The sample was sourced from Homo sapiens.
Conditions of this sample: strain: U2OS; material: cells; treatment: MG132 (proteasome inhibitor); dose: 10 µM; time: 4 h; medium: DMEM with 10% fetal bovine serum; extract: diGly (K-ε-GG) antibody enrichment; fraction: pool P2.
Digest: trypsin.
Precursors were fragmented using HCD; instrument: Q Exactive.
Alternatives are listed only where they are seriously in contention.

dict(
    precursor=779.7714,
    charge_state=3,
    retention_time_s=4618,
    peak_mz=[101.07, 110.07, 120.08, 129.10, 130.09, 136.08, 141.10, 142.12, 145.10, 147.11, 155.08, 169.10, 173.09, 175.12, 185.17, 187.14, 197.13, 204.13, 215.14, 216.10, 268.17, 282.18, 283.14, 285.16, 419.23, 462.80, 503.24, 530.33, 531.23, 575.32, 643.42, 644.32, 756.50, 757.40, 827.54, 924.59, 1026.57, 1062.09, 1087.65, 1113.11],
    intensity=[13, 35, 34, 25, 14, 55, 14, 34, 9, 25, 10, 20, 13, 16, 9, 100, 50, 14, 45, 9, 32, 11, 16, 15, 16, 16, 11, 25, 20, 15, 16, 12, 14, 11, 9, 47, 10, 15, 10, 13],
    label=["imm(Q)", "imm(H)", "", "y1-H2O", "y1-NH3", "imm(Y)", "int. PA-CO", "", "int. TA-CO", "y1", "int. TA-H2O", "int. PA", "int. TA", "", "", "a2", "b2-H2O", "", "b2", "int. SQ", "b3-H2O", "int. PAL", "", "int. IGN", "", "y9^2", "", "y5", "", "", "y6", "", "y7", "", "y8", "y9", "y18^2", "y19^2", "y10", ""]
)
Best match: ITAASQEHGLK[GG]YPALIGNLVK (good, 90%)
Precursor error: +3.1 ppm; Share of listed intensity explained: 75%; Cleavages seen: 9 of 20; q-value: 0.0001; Species: Homo sapiens; Observed mass: 2336.292 Da